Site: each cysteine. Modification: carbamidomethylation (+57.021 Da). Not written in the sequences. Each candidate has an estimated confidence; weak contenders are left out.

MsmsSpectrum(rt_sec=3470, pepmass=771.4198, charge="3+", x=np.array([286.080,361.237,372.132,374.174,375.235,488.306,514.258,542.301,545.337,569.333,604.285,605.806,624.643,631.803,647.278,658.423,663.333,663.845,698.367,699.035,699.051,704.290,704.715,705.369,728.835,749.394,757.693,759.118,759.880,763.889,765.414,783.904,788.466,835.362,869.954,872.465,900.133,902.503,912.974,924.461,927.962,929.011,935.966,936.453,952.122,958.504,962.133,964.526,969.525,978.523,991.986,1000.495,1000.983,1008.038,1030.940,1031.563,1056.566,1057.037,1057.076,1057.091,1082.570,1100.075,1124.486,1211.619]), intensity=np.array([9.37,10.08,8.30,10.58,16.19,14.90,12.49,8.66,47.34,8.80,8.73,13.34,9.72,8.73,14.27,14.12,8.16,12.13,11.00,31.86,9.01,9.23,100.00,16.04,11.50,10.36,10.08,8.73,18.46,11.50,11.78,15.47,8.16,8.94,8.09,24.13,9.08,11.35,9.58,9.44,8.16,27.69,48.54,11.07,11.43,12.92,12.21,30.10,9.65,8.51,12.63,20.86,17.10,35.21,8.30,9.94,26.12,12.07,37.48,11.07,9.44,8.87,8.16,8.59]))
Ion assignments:
375.24 y3
545.34 y5
658.42 y6
872.47 y15(2+)
929.01 y16(2+)
964.53 y17(2+)
1008.04 y18(2+)
1056.57 y19(2+)
704.72 y19(3+)
1100.08 y20(2+)
569.33 b6
1082.57 b10
912.97 b17(2+)
969.53 b18(2+)
765.41 p-H2O(3+)
514.26 int(LRED)
1057.08 y19(2+) M+1
Sequence: LSPSAILREDLSENELGISLR, very strong, 99%
Mods: none
Error: -0.3 ppm
Matched intensity: 43%
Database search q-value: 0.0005
Source protein: 4Fe-4S ferredoxin-type domain-containing protein (NEF87_003526, A0ABY6HV20)
Residues: 10-30
Precursor neutral mass: 2311.238 Da

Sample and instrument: This one is from Candidatus Lokiarchaeum ossiferum. Experimental condition: material: formaldehyde-crosslinked cell lysate; treatment: IgG beads (control); extract: immunoprecipitation, on-bead digest. The digest was prepared with trypsin. The spectra were recorded on timsTOF HT.